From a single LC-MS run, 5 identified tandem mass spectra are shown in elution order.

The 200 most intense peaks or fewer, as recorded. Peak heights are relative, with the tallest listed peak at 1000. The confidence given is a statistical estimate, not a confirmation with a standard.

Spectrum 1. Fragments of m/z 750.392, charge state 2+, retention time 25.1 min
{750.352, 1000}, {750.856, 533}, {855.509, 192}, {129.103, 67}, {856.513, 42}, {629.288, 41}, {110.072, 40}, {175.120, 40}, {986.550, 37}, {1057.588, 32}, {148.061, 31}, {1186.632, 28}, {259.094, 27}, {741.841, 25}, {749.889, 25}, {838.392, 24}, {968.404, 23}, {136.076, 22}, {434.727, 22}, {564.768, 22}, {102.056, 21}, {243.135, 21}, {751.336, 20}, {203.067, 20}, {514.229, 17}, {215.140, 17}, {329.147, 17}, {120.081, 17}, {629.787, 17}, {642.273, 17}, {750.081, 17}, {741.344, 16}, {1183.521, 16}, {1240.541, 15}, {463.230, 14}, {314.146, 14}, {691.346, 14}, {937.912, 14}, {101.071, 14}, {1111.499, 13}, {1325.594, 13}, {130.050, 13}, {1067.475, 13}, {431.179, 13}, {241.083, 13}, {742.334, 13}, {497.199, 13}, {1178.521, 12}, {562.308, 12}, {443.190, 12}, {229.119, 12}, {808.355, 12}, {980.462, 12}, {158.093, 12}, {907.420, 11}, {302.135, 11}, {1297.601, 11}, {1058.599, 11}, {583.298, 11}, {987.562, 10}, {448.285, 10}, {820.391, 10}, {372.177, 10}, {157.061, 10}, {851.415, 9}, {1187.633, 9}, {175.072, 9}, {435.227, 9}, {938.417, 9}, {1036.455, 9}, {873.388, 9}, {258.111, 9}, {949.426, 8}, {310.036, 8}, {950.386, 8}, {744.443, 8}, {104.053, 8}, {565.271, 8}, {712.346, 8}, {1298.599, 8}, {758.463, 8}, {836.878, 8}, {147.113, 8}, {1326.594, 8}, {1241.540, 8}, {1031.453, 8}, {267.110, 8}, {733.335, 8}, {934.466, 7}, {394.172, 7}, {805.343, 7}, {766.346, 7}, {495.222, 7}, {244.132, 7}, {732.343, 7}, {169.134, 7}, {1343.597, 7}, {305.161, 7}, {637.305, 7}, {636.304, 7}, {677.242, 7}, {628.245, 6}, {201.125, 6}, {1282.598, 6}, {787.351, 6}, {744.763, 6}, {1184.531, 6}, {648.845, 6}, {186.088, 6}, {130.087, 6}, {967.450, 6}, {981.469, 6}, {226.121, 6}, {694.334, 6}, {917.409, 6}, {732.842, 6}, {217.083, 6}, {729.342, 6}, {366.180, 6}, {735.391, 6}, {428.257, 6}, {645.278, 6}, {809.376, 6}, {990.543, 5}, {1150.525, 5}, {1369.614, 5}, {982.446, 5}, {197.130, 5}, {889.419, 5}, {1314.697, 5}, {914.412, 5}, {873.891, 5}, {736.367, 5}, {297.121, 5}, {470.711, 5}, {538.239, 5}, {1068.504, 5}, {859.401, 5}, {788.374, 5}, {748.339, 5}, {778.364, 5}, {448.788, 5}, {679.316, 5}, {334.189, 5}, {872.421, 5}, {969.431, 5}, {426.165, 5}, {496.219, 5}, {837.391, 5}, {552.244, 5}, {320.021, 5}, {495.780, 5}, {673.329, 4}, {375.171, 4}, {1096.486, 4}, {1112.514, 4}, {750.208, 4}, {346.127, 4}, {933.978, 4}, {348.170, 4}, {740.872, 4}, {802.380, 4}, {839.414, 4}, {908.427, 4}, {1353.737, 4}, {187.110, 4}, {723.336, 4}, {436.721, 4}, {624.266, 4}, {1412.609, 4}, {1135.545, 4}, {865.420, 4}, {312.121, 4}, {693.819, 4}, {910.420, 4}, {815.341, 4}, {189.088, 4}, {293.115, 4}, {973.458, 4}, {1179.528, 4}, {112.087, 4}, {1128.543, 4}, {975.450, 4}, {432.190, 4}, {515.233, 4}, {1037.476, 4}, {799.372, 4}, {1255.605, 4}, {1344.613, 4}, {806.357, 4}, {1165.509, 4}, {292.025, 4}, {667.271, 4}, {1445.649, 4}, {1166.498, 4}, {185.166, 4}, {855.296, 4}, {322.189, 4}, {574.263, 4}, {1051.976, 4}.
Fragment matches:
175.12  y1
758.46  y8
855.51  y9
428.26  y9 2+
986.55  y10
1057.59  y11
1186.63  y12
1314.70  y13
186.09  b2
314.15  b3
443.19  b4
514.23  b5
648.85  y13-H2O 2+
297.12  b3-NH3
426.17  b4-NH3
496.22  b5-H2O
497.20  b5-NH3
628.25  b6-NH3
158.09  a2
329.15  int(AQE)
101.07  imm(Q)
102.06  imm(E)
104.05  imm(M)
112.09  imm(R-NH3)
515.23  b5 13C
856.51  y9 13C
1058.60  y11 13C
1187.63  y12 13C
Peptide call: NAQEAMPGGGVLTVR
Estimated probability: 99%
Bond coverage: 7 of 14; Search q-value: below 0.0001
Probable co-eluting peptide: SDVEMDKYVSEEPVHEVEE/3 at m/z 750.67, with y1 148.06, b2 203.07, b3 302.14, b4 431.18, y5 642.27, y6 741.34, b7 805.34, b8 968.40, b9 1067.48, y9 1096.49, y10 1183.52, y12 1445.65

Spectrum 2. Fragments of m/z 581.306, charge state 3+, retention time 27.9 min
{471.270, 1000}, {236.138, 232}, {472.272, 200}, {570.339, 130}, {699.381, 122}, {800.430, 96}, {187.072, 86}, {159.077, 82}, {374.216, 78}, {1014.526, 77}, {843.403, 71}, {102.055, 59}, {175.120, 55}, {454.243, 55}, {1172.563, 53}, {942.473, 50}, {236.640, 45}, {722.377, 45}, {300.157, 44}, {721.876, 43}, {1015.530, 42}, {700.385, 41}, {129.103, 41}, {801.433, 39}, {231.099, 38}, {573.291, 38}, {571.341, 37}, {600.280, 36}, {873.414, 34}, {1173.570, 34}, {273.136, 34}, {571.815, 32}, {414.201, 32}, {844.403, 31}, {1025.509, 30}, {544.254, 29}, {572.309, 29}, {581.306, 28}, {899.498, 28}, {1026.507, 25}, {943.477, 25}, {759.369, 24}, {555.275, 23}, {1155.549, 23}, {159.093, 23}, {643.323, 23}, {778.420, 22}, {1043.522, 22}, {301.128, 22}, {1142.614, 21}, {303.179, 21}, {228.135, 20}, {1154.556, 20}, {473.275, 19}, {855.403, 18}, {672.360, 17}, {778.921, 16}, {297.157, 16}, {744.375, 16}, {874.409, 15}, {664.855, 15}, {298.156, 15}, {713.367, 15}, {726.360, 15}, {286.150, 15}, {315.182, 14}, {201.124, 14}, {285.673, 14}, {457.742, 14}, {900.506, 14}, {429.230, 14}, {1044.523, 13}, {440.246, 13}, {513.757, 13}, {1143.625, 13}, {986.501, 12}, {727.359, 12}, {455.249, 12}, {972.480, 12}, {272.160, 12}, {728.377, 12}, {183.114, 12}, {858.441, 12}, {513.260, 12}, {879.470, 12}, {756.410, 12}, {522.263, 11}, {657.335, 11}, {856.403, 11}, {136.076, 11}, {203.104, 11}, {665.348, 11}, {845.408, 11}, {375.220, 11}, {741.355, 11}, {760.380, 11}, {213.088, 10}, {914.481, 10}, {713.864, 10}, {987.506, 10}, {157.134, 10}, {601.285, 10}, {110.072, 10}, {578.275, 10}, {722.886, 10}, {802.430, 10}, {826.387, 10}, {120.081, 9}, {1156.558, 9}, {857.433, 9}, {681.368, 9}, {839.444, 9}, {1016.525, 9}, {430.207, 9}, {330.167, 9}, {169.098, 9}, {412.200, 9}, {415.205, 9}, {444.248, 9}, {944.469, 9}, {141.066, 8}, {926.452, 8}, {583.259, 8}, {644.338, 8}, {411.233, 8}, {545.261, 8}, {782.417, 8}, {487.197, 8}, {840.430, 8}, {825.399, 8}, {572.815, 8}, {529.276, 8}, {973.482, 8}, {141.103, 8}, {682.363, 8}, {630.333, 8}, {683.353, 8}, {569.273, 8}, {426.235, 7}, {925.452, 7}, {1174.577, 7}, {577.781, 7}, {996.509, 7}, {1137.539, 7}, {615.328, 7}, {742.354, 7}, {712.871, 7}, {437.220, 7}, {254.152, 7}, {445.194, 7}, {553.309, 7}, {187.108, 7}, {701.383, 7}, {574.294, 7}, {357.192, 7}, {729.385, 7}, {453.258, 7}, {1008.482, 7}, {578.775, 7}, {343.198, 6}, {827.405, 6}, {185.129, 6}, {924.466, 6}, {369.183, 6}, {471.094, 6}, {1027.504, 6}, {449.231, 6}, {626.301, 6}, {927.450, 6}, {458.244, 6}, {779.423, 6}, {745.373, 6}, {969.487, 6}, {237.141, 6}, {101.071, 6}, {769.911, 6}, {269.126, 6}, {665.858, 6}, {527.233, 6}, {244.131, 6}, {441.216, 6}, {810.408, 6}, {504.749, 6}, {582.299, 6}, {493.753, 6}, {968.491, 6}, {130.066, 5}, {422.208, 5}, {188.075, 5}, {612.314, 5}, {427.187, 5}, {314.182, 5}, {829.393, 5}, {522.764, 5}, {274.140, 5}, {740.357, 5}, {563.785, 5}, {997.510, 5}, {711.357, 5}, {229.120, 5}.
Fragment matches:
175.12  y1
303.18  y2
374.22  y3
471.27  y4
236.14  y4 2+
570.34  y5
285.67  y5 2+
699.38  y6
800.43  y7
899.50  y8
1014.53  y9
1142.61  y10
571.82  y10 2+
664.86  y11 2+
721.88  y12 2+
778.42  y13 2+
187.07  b2
300.16  b3
414.20  b4
600.28  b5
728.38  b6
843.40  b7
422.21  b7 2+
942.47  b8
1043.52  b9
522.26  b9 2+
1172.56  b10
286.15  y2-NH3
357.19  y3-NH3
453.26  y4-H2O
454.24  y4-NH3
553.31  y5-NH3
681.37  y6-H2O
782.42  y7-H2O
996.51  y9-H2O
712.87  y12-H2O 2+
713.37  y12-NH3 2+
769.91  y13-NH3 2+
583.26  b5-NH3
825.40  b7-H2O
924.47  b8-H2O
925.45  b8-NH3
1025.51  b9-H2O
513.26  b9-H2O 2+
1154.56  b10-H2O
577.78  b10-H2O 2+
578.28  b10-NH3 2+
159.08  a2
272.16  a3
700.39  a6
914.48  a8
1015.53  a9
581.31  parent 3+
141.10  int(PA-CO)
157.13  int(AI-CO)
169.10  int(PA)
183.11  int(VT-H2O)
185.13  int(AI)
201.12  int(VT)
203.10  int(TE-CO)
213.09  int(TE-H2O)
228.14  int(IN)
229.12  int(EV)
231.10  int(TE)
244.13  int(KD)
297.16  int(PAQ)
315.18  int(WK)
330.17  int(VTE)
343.20  int(KDV)
429.23  int(NWK)
444.25  int(KDVT)
445.19  int(DVTE)
529.28  int(WKDV)
544.25  int(NWKD)
101.07  imm(Q)
102.06  imm(E)
159.09  imm(W)
188.08  b2 13C
236.64  y4 2+ 13C
237.14  y4 2+ 13C2
375.22  y3 13C
415.21  b4 13C
455.25  y4-NH3 13C
472.27  y4 13C
473.28  y4 13C2
513.76  b9-H2O 2+ 13C
522.76  b9 2+ 13C
545.26  int(NWKD) 13C
571.34  y5 13C
578.78  b10-NH3 2+ 13C
601.29  b5 13C
701.38  a6 13C
713.86  y12-NH3 2+ 13C
722.38  y12 2+ 13C
729.39  b6 13C
778.92  y13 2+ 13C
779.42  y13 2+ 13C2
801.43  y7 13C
802.43  y7 13C2
844.40  b7 13C
845.41  b7 13C2
900.51  y8 13C
926.45  b8-NH3 13C
927.45  b8-NH3 13C2
943.48  b8 13C
997.51  y9-H2O 13C
1016.53  a9 13C
1026.51  b9-H2O 13C
1027.50  b9-H2O 13C2
1044.52  b9 13C
1143.63  y10 13C
1155.55  b10-H2O 13C
1156.56  b10-H2O 13C2
1173.57  b10 13C
1174.58  b10 13C2
Peptide call: DAINWKDVTEVPAQR
Estimated probability: 99%
Bond coverage: 13 of 14; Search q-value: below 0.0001

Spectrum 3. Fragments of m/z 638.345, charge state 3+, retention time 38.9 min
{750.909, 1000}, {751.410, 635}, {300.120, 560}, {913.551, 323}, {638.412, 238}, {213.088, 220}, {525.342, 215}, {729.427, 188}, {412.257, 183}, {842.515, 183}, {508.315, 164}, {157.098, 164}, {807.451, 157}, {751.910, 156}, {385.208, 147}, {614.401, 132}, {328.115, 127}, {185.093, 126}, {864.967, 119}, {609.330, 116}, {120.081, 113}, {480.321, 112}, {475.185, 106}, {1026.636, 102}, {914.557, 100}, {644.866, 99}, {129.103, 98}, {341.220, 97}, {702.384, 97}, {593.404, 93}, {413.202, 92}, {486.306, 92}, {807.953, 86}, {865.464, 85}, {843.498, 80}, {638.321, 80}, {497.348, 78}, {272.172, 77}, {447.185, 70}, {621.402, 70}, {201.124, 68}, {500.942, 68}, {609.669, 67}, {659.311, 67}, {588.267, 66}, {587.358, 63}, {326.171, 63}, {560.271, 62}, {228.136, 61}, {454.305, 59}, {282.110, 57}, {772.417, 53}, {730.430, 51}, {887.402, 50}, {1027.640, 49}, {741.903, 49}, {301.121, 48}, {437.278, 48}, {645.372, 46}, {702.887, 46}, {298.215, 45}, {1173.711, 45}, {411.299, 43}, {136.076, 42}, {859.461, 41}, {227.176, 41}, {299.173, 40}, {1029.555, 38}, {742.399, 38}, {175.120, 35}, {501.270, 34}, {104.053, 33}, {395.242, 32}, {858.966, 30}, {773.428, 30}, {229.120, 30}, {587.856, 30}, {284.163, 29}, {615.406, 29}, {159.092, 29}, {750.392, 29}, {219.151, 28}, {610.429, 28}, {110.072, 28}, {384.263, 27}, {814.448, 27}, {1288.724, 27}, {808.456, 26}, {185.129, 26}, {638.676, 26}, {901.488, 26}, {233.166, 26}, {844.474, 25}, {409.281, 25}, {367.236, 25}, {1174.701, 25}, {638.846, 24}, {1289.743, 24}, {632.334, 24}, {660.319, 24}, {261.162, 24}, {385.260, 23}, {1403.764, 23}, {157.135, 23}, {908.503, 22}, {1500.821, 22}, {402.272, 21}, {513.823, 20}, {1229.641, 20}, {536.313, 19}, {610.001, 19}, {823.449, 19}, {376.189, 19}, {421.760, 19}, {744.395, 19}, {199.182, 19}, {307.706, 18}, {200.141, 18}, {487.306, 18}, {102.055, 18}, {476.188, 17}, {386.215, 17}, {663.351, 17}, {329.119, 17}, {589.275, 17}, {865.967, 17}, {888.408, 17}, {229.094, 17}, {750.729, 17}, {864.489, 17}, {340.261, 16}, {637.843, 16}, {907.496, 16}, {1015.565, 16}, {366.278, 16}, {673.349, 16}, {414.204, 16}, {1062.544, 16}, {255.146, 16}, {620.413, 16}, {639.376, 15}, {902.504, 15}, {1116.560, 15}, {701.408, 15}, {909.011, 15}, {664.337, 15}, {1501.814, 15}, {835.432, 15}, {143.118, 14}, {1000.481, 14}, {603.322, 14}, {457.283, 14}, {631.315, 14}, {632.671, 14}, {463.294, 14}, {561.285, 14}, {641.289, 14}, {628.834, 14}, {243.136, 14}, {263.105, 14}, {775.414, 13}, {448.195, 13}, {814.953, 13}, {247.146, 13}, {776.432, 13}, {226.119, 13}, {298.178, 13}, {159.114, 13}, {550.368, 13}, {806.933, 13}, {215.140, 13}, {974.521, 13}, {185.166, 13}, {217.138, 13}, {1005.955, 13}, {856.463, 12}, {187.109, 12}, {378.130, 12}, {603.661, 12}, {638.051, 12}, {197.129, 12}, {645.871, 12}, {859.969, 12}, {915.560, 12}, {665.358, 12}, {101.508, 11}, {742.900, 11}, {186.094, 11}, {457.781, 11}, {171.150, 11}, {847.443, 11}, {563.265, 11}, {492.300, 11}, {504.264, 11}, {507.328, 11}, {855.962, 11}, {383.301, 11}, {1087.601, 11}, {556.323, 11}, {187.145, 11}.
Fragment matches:
175.12  y1
272.17  y2
385.26  y3
486.31  y4
614.40  y5
307.71  y5 2+
729.43  y6
842.52  y7
421.76  y7 2+
913.55  y8
457.28  y8 2+
1026.64  y9
513.82  y9 2+
1173.71  y10
587.36  y10 2+
1288.72  y11
644.87  y11 2+
1403.76  y12
702.38  y12 2+
1500.82  y13
750.91  y13 2+
807.45  y14 2+
864.97  y15 2+
609.33  y16 3+
185.09  b2
300.12  b3
413.20  b4
255.15  y2-NH3
741.90  y13-H2O 2+
855.96  y15-H2O 2+
282.11  b3-H2O
157.10  a2
385.21  a4
632.33  parent-H2O 3+
157.14  int(LA-CO)
185.13  int(LA)
187.15  int(TL-CO)
197.13  int(TL-H2O)
201.12  int(DL-CO)
213.09  int(PD)
215.14  int(TL)
229.12  int(DL)
233.17  int(FL-CO)
261.16  int(FL)
263.11  int(DF)
298.22  int(LAL)
326.17  int(PDL)
328.12  int(PDD)
376.19  int(DFL)
378.13  int(DDF)
475.19  int(PDDF)
588.27  int(PDDFL)
659.31  int(PDDFLA)
120.08  imm(F)
186.09  b2 13C
301.12  b3 13C
329.12  int(PDD) 13C
386.22  a4 13C
414.20  b4 13C
457.78  y8 2+ 13C
476.19  int(PDDF) 13C
487.31  y4 13C
587.86  y10 2+ 13C
589.28  int(PDDFL) 13C
609.67  y16 3+ 13C
610.00  y16 3+ 13C2
615.41  y5 13C
632.67  parent-H2O 3+ 13C
645.37  y11 2+ 13C
645.87  y11 2+ 13C2
660.32  int(PDDFLA) 13C
702.89  y12 2+ 13C
730.43  y6 13C
742.40  y13-H2O 2+ 13C
742.90  y13-H2O 2+ 13C2
751.41  y13 2+ 13C
751.91  y13 2+ 13C2
807.95  y14 2+ 13C
808.46  y14 2+ 13C2
856.46  y15-H2O 2+ 13C
865.46  y15 2+ 13C
865.97  y15 2+ 13C2
914.56  y8 13C
915.56  y8 13C2
1027.64  y9 13C
1501.81  y13 13C
Peptide call: SPDLPDDFLALDKTLPR
Estimated probability: 99%
Bond coverage: 16 of 16; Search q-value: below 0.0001

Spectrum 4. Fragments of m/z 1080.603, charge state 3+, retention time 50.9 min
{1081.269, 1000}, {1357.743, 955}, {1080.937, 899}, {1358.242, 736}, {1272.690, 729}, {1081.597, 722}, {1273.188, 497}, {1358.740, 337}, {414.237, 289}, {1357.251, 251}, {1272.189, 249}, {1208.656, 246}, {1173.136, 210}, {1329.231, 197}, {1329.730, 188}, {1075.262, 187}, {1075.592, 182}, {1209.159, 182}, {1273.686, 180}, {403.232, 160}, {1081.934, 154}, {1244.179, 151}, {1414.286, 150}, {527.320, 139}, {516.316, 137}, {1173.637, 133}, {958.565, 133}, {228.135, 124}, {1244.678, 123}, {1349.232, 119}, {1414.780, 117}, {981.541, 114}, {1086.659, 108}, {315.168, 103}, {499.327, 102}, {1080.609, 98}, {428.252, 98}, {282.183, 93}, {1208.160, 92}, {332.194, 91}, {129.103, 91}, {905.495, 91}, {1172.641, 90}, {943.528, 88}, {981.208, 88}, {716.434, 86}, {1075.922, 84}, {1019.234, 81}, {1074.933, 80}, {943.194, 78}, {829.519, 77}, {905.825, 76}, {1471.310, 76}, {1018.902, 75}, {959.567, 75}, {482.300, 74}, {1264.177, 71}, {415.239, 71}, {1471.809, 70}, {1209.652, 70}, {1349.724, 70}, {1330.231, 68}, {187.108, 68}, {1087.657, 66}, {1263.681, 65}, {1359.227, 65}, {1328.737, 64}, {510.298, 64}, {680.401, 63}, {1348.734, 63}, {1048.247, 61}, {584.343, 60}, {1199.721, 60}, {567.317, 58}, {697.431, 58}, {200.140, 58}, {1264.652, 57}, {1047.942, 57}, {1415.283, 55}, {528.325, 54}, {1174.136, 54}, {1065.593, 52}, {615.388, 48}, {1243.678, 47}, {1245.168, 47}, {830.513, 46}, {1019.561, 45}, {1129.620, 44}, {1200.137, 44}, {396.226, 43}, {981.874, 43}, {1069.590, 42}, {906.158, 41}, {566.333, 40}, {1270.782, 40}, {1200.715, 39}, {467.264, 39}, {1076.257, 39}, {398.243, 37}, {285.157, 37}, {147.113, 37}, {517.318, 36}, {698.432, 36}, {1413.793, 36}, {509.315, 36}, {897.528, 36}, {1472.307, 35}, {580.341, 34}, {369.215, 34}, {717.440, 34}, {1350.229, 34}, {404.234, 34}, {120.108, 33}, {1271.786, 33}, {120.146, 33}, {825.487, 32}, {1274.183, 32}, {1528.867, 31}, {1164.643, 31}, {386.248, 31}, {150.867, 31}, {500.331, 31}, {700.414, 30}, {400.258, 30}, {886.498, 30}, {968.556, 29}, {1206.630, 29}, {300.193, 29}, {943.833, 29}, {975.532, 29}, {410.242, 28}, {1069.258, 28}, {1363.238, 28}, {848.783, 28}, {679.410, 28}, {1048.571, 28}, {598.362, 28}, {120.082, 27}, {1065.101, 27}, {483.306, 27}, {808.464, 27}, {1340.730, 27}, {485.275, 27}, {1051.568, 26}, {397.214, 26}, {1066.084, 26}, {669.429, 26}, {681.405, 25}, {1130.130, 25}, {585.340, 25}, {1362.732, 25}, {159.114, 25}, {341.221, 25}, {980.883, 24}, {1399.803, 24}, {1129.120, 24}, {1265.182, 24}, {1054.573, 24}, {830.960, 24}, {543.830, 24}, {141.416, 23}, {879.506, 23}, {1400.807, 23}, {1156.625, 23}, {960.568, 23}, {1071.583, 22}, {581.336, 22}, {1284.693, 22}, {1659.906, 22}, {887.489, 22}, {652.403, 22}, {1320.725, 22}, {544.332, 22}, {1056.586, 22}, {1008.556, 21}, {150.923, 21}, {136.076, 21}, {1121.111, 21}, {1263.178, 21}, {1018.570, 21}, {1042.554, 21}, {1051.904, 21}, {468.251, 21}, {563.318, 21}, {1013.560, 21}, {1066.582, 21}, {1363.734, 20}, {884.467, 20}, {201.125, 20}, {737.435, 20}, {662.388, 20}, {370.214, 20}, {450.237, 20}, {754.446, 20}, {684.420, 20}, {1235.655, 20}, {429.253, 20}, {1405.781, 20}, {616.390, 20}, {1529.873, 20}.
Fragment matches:
147.11  y1
332.19  y3
403.23  y4
516.32  y5
615.39  y6
716.43  y7
829.52  y8
958.57  y9
1086.66  y10
543.83  y10 2+
1270.78  y12
700.41  y13 2+
1528.87  y14
1659.91  y15
1065.10  y19 2+
1129.12  y20 2+
1172.64  y21 2+
1208.16  y22 2+
1243.68  y23 2+
1272.19  y24 2+
1328.74  y25 2+
1357.25  y26 2+
1413.79  y27 2+
1018.57  y29 3+
187.11  b2
300.19  b3
414.24  b4
527.32  b5
584.34  b6
697.43  b7
754.45  b8
825.49  b9
1362.73  b26 2+
129.10  y1-H2O
315.17  y3-NH3
598.36  y6-NH3
1056.59  y19-NH3 2+
1263.18  y24-H2O 2+
1263.68  y24-NH3 2+
1348.73  y26-NH3 2+
282.18  b3-H2O
396.23  b4-H2O
397.21  b4-NH3
509.32  b5-H2O
510.30  b5-NH3
566.33  b6-H2O
567.32  b6-NH3
679.41  b7-H2O
680.40  b7-NH3
808.46  b9-NH3
879.51  b10-NH3
159.11  a2
499.33  a5
669.43  a7
1074.93  parent-NH3 3+
200.14  int(LN-CO)
201.13  int(SL)
228.14  int(LN)
285.16  int(NIG)
341.22  int(LNI)
398.24  int(LNIG)
428.25  int(SLNI)
404.23  y4 13C
415.24  b4 13C
429.25  int(SLNI) 13C
500.33  a5 13C
517.32  y5 13C
528.33  b5 13C
544.33  y10 2+ 13C
616.39  y6 13C
681.41  b7-NH3 13C
698.43  b7 13C
717.44  y7 13C
959.57  y9 13C
960.57  y9 13C2
1075.26  parent-NH3 3+ 13C
1075.59  parent-NH3 3+ 13C2
1075.92  parent-NH3 3+ 13C3
1087.66  y10 13C
1129.62  y20 2+ 13C
1130.13  y20 2+ 13C2
1173.14  y21 2+ 13C
1173.64  y21 2+ 13C2
1174.14  y21 2+ 13C3
1208.66  y22 2+ 13C
1209.16  y22 2+ 13C2
1209.65  y22 2+ 13C3
1264.18  y24-NH3 2+ 13C
1271.79  y12 13C
1272.69  y24 2+ 13C
1273.19  y24 2+ 13C2
1273.69  y24 2+ 13C3
1329.23  y25 2+ 13C
1329.73  y25 2+ 13C2
1330.23  y25 2+ 13C3
1349.23  y26-NH3 2+ 13C
1349.72  y26-NH3 2+ 13C2
1350.23  y26-NH3 2+ 13C3
1363.24  b26 2+ 13C
1363.73  b26 2+ 13C2
1529.87  y14 13C
Peptide call: VSLNIGLGAASQNNKLMEEALKELTVIAGQK
Estimated probability: 99%
Bond coverage: 24 of 30; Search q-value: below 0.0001

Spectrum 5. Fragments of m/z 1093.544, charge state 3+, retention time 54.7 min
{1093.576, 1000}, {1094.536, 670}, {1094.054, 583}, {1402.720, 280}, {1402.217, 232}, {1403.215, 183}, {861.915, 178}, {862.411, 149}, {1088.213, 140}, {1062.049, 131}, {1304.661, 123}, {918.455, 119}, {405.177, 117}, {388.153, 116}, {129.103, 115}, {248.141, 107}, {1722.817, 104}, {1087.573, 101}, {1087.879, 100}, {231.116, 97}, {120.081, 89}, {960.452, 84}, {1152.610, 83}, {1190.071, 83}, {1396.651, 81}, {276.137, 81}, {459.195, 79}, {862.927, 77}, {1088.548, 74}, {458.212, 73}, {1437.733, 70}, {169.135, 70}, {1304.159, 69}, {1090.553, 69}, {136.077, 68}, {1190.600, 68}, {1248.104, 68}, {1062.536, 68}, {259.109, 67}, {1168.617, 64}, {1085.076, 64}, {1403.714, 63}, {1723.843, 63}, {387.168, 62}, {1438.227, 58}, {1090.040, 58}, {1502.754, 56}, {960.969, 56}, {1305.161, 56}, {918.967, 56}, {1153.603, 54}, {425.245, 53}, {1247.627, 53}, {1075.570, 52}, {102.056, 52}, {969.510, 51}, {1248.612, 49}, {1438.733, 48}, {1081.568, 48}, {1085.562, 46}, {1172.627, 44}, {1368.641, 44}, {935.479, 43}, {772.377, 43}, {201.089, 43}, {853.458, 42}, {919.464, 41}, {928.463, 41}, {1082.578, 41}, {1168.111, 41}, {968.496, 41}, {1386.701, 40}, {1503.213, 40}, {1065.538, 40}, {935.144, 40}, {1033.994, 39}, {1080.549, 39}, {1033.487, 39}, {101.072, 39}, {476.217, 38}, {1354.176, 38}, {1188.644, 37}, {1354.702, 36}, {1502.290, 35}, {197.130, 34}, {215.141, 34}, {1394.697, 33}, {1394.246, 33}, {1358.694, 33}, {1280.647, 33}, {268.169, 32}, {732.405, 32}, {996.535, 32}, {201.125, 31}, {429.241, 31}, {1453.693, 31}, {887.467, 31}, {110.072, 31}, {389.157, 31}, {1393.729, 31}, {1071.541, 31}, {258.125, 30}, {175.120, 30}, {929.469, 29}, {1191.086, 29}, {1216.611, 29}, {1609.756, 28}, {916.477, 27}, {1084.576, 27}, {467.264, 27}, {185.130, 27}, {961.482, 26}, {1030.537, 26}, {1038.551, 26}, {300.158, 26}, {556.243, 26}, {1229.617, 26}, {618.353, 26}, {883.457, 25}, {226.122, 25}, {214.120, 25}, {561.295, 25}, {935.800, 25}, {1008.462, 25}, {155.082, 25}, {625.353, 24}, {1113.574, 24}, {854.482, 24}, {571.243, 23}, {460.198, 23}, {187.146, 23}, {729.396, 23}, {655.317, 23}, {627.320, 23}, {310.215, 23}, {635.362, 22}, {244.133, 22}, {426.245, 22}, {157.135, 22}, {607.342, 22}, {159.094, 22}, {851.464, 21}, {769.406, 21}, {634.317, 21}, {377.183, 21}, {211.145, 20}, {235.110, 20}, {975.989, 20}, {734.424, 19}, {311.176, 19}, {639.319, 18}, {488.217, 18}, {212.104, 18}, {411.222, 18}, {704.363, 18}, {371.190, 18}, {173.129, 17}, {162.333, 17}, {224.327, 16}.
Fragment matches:
618.35  y5
732.41  y6
1065.54  y8
634.32  y10 2+
1368.64  y11
1722.82  y15
861.92  y15 2+
918.46  y16 2+
1033.49  y18 2+
1090.04  y19 2+
1190.07  y21 2+
1304.16  y23 2+
1402.22  y25 2+
1437.73  y26 2+
276.14  b2
405.18  b3
476.22  b4
129.10  y1-H2O
244.13  y2-H2O
258.13  b2-H2O
259.11  b2-NH3
387.17  b3-H2O
388.15  b3-NH3
458.21  b4-H2O
459.20  b4-NH3
556.24  b5-NH3
655.32  b6-NH3
101.07  a1
248.14  a2
377.18  a3
1087.88  parent-NH3 3+
226.12  int(PGA)
268.17  int(APV)
310.22  int(PVL)
425.25  int(PVLD)
571.24  int(PGAETD)
102.06  imm(E)
120.08  imm(F)
159.09  imm(W)
389.16  b3-NH3 13C
426.25  int(PVLD) 13C
460.20  b4-NH3 13C
862.41  y15 2+ 13C
1033.99  y18 2+ 13C
1088.21  parent-NH3 3+ 13C
1088.55  parent-NH3 3+ 13C2
1304.66  y23 2+ 13C
1305.16  y23 2+ 13C2
1402.72  y25 2+ 13C
1403.22  y25 2+ 13C2
1403.71  y25 2+ 13C3
1438.23  y26 2+ 13C
1438.73  y26 2+ 13C2
Peptide call: QFEAPVLDSLLDDLPGAETDSFWNSLRDK
Estimated probability: 90%
Bond coverage: 14 of 28; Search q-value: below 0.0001

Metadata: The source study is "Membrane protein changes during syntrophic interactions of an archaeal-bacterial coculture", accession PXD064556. Species listed for the study: Nitratidesulfovibrio vulgaris str. Hildenborough and Methanococcus maripaludis S2. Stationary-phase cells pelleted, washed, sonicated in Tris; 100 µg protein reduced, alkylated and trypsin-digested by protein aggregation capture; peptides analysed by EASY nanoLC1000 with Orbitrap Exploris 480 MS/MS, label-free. Sample conditions: material: whole cells; medium: CCMA medium, anaerobic, 37 °C; time: stationary phase. Enzymatic digestion was performed using trypsin. Instrument and fragmentation method: Orbitrap Exploris 480, HCD.